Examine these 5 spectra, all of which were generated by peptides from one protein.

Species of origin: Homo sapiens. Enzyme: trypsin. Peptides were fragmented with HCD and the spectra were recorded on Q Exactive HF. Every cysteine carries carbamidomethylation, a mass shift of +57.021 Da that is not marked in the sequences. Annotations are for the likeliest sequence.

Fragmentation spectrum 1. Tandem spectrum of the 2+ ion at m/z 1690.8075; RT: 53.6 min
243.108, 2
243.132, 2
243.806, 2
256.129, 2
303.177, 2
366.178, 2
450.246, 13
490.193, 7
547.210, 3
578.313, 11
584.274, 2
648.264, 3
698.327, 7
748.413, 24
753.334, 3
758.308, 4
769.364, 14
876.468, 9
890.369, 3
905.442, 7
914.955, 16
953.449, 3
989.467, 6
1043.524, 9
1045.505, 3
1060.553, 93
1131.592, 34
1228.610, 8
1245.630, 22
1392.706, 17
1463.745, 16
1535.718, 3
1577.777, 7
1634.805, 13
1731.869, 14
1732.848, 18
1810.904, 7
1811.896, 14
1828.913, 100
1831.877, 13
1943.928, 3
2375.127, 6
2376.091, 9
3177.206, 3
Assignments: [(303.18, "y2"), (450.25, "y3"), (578.31, "y4"), (748.41, "y6"), (876.47, "y7"), (1060.55, "y9"), (1131.59, "y10"), (1245.63, "y11"), (1392.71, "y12"), (1463.75, "y13"), (1577.78, "y14"), (1634.81, "y15"), (1731.87, "y16"), (1828.91, "y17"), (914.96, "y17^2"), (1943.93, "y18"), (2375.13, "y22"), (243.13, "b2"), (905.44, "b8"), (1043.52, "y9-NH3"), (1228.61, "y11-NH3"), (1810.90, "y17-H2O"), (1811.90, "y17-NH3"), (989.47, "b9-NH3"), (1045.51, "b10-H2O"), (243.11, "internal NQ"), (256.13, "internal TGP"), (366.18, "internal PPGN"), (490.19, "internal PYND")]
Best match: LESVSFNQTGPYNDPPGNAFNAPSQGLQFQR
Confidence in the match: 0.99

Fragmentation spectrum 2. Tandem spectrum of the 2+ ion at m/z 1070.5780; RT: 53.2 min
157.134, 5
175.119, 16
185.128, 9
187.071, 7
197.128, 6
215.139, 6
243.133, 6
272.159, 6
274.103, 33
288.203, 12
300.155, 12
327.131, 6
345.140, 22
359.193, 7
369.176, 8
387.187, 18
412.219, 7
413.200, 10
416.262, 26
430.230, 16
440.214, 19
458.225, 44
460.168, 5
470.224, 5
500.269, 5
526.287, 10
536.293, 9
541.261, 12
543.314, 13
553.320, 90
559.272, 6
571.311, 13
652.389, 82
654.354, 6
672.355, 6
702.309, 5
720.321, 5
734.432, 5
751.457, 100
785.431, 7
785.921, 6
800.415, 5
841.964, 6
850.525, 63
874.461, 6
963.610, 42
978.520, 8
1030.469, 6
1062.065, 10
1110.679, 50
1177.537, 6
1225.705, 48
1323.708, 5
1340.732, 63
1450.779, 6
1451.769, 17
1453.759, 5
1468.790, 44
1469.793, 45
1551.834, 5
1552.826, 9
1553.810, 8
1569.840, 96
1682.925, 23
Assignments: [(175.12, "y1"), (288.20, "y2"), (416.26, "y3"), (553.32, "y4"), (652.39, "y5"), (751.46, "y6"), (850.53, "y7"), (963.61, "y8"), (1110.68, "y9"), (1225.71, "y10"), (1340.73, "y11"), (1468.79, "y12"), (1569.84, "y13"), (1682.93, "y14"), (841.96, "y14^2"), (978.52, "y17^2"), (185.13, "b2"), (272.16, "b3"), (458.23, "b5"), (571.31, "b6"), (672.36, "b7"), (800.42, "b8"), (1030.47, "b10"), (1177.54, "b11"), (536.29, "y4-NH3"), (734.43, "y6-NH3"), (1323.71, "y11-NH3"), (1450.78, "y12-H2O"), (1451.77, "y12-NH3"), (1551.83, "y13-H2O"), (440.21, "b5-H2O"), (157.13, "a2"), (430.23, "a5"), (543.31, "a6"), (1062.07, "precursor-NH3^2"), (187.07, "internal GE"), (197.13, "internal IT-H2O"), (215.14, "internal IT"), (243.13, "internal EI"), (274.10, "internal SGE"), (300.16, "internal GEI"), (327.13, "internal TQD-H2O"), (345.14, "internal TQD"), (387.19, "internal SGEI"), (460.17, "internal TQDD"), (1469.79, "y12 isotope"), (1552.83, "y13-H2O isotope")]
Best match: LASGEITQDDFLVVVHQIR
Confidence in the match: 0.99

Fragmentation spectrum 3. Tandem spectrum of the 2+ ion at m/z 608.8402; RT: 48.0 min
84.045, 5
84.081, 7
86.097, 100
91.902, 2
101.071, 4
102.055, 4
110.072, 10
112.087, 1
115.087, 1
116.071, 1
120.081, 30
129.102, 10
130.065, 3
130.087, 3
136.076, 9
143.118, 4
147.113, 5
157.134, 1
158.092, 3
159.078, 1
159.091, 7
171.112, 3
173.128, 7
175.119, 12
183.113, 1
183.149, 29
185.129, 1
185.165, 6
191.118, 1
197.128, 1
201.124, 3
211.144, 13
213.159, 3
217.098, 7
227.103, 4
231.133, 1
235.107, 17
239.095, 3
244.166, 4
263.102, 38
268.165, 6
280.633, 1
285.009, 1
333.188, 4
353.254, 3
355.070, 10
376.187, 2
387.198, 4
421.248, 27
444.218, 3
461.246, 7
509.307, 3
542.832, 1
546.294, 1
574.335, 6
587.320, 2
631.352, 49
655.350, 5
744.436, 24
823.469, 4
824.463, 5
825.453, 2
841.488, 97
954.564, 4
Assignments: [(175.12, "y1"), (333.19, "y3"), (461.25, "y4"), (574.34, "y5"), (631.35, "y6"), (744.44, "y7"), (841.49, "y8"), (421.25, "y8^2"), (954.56, "y9"), (263.10, "b2"), (376.19, "b3"), (158.09, "y1-NH3"), (444.22, "y4-NH3"), (824.46, "y8-NH3"), (235.11, "a2"), (143.12, "internal LG-CO"), (159.08, "internal GT"), (171.11, "internal LG"), (183.15, "internal IP-CO"), (211.14, "internal IP"), (268.17, "internal PLG"), (509.31, "internal PLGLQ"), (84.05, "Q-NH3 immonium"), (86.10, "L/I immonium"), (101.07, "Q immonium"), (112.09, "R-NH3 immonium"), (120.08, "F immonium")]
Best match: FDIPLGLQGTR
Confidence in the match: 0.99

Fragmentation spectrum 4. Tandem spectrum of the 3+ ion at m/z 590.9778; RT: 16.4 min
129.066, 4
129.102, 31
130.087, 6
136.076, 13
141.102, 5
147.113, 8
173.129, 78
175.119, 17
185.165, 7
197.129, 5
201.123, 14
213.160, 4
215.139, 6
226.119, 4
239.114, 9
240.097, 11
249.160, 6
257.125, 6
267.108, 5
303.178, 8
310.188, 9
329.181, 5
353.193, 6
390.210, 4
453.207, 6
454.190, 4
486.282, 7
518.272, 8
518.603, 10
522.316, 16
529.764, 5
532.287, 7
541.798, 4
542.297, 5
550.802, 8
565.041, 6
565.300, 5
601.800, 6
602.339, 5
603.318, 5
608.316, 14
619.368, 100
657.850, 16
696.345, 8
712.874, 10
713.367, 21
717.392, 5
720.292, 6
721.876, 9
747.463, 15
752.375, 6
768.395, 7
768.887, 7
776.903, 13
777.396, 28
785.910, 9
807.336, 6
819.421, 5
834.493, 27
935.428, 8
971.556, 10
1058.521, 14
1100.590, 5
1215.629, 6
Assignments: [(175.12, "y1"), (522.32, "y4"), (619.37, "y5"), (310.19, "y5^2"), (747.46, "y6"), (834.49, "y7"), (971.56, "y8"), (486.28, "y8^2"), (1100.59, "y9"), (550.80, "y9^2"), (1215.63, "y10"), (608.32, "y10^2"), (657.85, "y11^2"), (721.88, "y12^2"), (785.91, "y13^2"), (201.12, "b2"), (329.18, "b3"), (602.34, "y5-NH3"), (541.80, "y9-H2O^2"), (712.87, "y12-H2O^2"), (713.37, "y12-NH3^2"), (776.90, "y13-H2O^2"), (777.40, "y13-NH3^2"), (173.13, "a2"), (239.11, "internal EH-CO"), (257.13, "internal QQ"), (267.11, "internal EH"), (353.19, "internal HSK"), (542.30, "y9-H2O^2 isotope")]
Best match: SLQQVDEHSKPPHLR
Confidence in the match: 0.90

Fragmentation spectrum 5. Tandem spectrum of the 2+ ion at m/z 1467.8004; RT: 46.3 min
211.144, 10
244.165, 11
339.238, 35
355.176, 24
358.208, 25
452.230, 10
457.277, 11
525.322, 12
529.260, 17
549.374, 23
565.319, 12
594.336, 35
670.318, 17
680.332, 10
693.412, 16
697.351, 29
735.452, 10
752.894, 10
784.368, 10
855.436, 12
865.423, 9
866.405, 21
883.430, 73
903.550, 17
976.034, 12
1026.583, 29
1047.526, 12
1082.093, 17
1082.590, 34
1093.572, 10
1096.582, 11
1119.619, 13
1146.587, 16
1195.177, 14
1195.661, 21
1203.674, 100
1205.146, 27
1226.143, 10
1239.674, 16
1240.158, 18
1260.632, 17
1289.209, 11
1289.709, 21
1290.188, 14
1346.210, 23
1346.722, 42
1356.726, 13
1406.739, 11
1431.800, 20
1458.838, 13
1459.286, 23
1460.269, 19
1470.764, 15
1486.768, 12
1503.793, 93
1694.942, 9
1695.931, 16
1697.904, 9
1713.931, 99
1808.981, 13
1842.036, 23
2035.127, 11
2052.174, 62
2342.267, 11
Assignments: [(244.17, "y2"), (358.21, "y3"), (457.28, "y4"), (594.34, "y5"), (1096.58, "y10"), (1195.66, "y11"), (1406.74, "y13"), (1503.79, "y14"), (1713.93, "y16"), (1842.04, "y17"), (2052.17, "y19"), (1026.58, "y19^2"), (1119.62, "y20^2"), (1203.67, "y22^2"), (529.26, "b5"), (697.35, "b7"), (883.43, "b8"), (1093.57, "b10"), (1431.80, "b13"), (1239.67, "b23^2"), (1289.21, "b24^2"), (1346.21, "b25^2"), (1486.77, "y14-NH3"), (1695.93, "y16-H2O"), (2035.13, "y19-NH3"), (680.33, "b7-NH3"), (865.42, "b8-H2O"), (866.41, "b8-NH3"), (855.44, "a8"), (1459.29, "precursor-NH3^2"), (211.14, "internal PI"), (339.24, "internal PIK"), (355.18, "internal PAW"), (452.23, "internal PAWP"), (525.32, "internal WPIK"), (549.37, "internal PIKPL"), (693.41, "internal PAWPIK"), (1289.71, "b24^2 isotope"), (1346.72, "b25^2 isotope")]
Best match: VNSLDPAWPIKPLPPNVNTSSIHVNPK
Confidence in the match: 0.99

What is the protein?
Pre-mRNA cleavage complex 2 protein Pcf11 (PCF11, O94913).